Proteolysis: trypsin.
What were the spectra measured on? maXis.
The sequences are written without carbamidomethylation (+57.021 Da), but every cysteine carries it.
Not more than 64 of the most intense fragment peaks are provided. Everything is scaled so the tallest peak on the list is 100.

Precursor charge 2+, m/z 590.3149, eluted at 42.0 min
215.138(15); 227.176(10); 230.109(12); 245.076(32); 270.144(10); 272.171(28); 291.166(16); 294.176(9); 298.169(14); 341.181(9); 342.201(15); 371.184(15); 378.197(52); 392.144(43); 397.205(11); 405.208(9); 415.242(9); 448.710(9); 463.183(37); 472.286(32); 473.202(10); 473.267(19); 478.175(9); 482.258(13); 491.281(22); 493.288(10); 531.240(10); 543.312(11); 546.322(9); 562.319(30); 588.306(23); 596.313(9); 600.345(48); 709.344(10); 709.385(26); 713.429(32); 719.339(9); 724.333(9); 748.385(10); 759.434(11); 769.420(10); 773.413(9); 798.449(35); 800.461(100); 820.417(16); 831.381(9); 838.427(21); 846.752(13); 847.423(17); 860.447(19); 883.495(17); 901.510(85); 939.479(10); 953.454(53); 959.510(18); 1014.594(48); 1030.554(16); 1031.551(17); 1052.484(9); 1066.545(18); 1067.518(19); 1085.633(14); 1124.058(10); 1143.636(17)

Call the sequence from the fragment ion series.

Precursor: m/z 590.3149; charge: 2+; neutral mass: 1178.615 Da.

y-ion ladder, read starting at the C-terminus, from H2O plus a proton (19.018):
y ion 291.166: +272.148 = a gap, left open
y ion 378.197: +87.031 = S
y ion 491.281: +113.084 = L/I
y ion 562.319: +71.038 = A
y ion 709.385: +147.066 = F
y ion 838.427: +129.042 = E
y ion 953.454: +115.027 = D
y ion 1066.545: +113.091 = L/I
MH+ exceeds the last y ion by 113.08, corresponding to L/I

Here is the b series, read from the N-terminus and starting from a proton (1.007):
b2 227.176: +226.169 = possibly L/I + L/I
b3 342.201: +115.025 = D

Result: LLDEFALS<272.148>, incomplete where a mass is shown. L = Leu or Ile.

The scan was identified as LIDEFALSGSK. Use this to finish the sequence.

GSK accounts for the 272.148 gap (calc. 272.148).
The peptide's calculated mass is 1178.618 Da.

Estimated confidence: confident, 99%
Fragment annotation:
m/z 291.166: y3
m/z 378.197: y4
m/z 491.281: y5
m/z 562.319: y6
m/z 709.385: y7
m/z 838.427: y8
m/z 953.454: y9
m/z 1066.545: y10
m/z 227.176: b2
m/z 342.201: b3
m/z 473.267: y5-H2O
m/z 820.417: y8-H2O
m/z 392.144: internal-DEF
m/z 463.183: internal-DEFA